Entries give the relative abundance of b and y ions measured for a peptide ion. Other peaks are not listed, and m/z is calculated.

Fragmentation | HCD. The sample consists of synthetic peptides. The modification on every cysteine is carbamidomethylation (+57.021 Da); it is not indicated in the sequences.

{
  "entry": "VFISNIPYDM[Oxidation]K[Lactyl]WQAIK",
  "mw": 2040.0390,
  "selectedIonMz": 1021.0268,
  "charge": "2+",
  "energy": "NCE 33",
  "MZ": [147.113,247.144,331.234,360.228,447.260,459.293,561.303,645.372,674.387,684.337,845.488,992.523,1107.550,1270.614,1367.666,1681.825],
  "h": [0.13,0.68,0.10,0.16,0.06,0.10,0.13,0.18,0.21,0.17,0.08,0.12,0.06,0.15,1.00,0.06],
  "ann": ["y1","b2","y3","b3","b4","y4","b5","y5","b6","y10²⁺","y6","y7","y8","y9","y10","y13"]
}

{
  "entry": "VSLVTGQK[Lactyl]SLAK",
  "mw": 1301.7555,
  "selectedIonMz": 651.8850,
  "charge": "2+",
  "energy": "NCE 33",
  "MZ": [147.113,187.108,218.150,300.192,331.234,373.724,399.260,402.235,418.266,452.759,500.308,502.293,618.382,685.388,746.441,803.462,904.510,972.536,1003.578,1116.662,1203.694],
  "h": [0.07,0.15,0.08,0.20,0.05,0.01,0.03,0.02,0.13,0.07,0.02,0.02,0.11,0.06,0.06,0.44,1.00,0.01,0.38,0.10,0.08],
  "ann": ["y1","b2","y2","b3","y3","y6²⁺","b4","y7²⁺","y4","y8²⁺","b5","y9²⁺","y5","b7","y6","y7","y8","b9","y9","y10","y11"]
}

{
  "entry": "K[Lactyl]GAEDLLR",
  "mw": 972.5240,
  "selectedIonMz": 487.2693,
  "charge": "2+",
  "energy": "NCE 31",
  "MZ": [175.119,258.145,288.203,329.182,358.701,401.287,458.225,516.314,573.251,645.357,686.336,716.394,773.415,799.420],
  "h": [0.77,0.52,0.20,0.11,0.05,0.24,0.11,0.35,0.12,0.18,0.02,0.76,1.00,0.02],
  "ann": ["y1","b2","y2","b3","y6²⁺","y3","b4","y4","b5","y5","b6","y6","y7","b7"]
}

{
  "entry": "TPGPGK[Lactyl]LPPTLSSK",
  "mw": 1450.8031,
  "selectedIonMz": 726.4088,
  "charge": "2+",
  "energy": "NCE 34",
  "MZ": [147.113,199.108,234.145,256.129,321.177,353.182,434.261,598.848,632.361,675.885,723.404,729.414,842.498,1099.636,1253.710],
  "h": [0.25,0.12,0.18,0.07,0.17,0.04,0.04,0.12,0.07,0.22,0.14,1.00,0.21,0.04,0.06],
  "ann": ["y1","b2","y2","b3","y3","b4","y4","y11²⁺","y6","y13²⁺","b7","y7","y8","y10","y12"]
}

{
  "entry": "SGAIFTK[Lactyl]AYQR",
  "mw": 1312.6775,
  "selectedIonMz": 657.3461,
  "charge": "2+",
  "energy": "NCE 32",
  "MZ": [145.061,175.119,216.098,303.178,329.182,419.725,466.241,476.250,493.259,506.261,537.278,549.801,577.298,737.394,777.414,838.442,985.510,1011.515,1098.594,1169.631],
  "h": [0.30,0.45,0.95,0.09,0.20,0.04,0.18,0.05,0.02,0.02,0.25,0.01,0.01,0.22,0.01,0.52,1.00,0.01,0.10,0.02],
  "ann": ["b2","y1","b3","y2","b4","y6²⁺","y3","b5","y7²⁺","b9²⁺","y4","y8²⁺","b6","y5","b7","y6","y7","b9","y8","y9"]
}

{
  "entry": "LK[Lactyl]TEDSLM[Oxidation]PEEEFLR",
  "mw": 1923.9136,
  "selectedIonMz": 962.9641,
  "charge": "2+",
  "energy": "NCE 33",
  "MZ": [175.119,288.203,314.207,415.255,435.271,544.298,564.314,659.325,693.357,919.452,1066.487,1179.571,1611.721],
  "h": [0.36,0.06,0.41,0.34,0.09,0.23,0.06,0.07,0.08,1.00,0.17,0.11,0.10],
  "ann": ["y1","y2","b2","b3","y3","b4","y4","b5","y5","y7","y8","y9","y13"]
}

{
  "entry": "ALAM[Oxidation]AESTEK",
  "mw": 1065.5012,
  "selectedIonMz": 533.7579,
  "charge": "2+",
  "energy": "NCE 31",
  "MZ": [147.113,185.128,256.166,276.155,377.203,403.201,406.179,441.697,464.235,498.239,593.278,664.315,791.360,811.350,882.387],
  "h": [0.59,1.00,0.39,0.19,0.10,0.13,0.11,0.21,0.26,0.31,0.21,0.90,0.03,0.36,0.71],
  "ann": ["y1","b2","b3","y2","y3","b4","y7²⁺","y8²⁺","y4","y9²⁺","y5","y6","b8","y7","y8"]
}

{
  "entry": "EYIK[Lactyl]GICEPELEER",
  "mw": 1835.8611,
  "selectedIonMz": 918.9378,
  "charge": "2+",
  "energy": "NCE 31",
  "MZ": [175.119,293.113,304.162,406.197,433.204,468.728,546.288,587.774,663.335,675.331,772.384,901.426,936.450,1162.545,1174.541,1231.562,1404.672,1431.678,1544.762],
  "h": [0.42,0.32,0.32,0.04,0.04,0.11,0.06,0.04,0.11,0.03,0.81,1.00,0.04,0.03,0.01,0.27,0.02,0.01,0.01],
  "ann": ["y1","b2","y2","b3","y3","b7²⁺","y4","y9²⁺","b5","y5","y6","y7","b7","b9","y9","y10","b11","y11","y12"]
}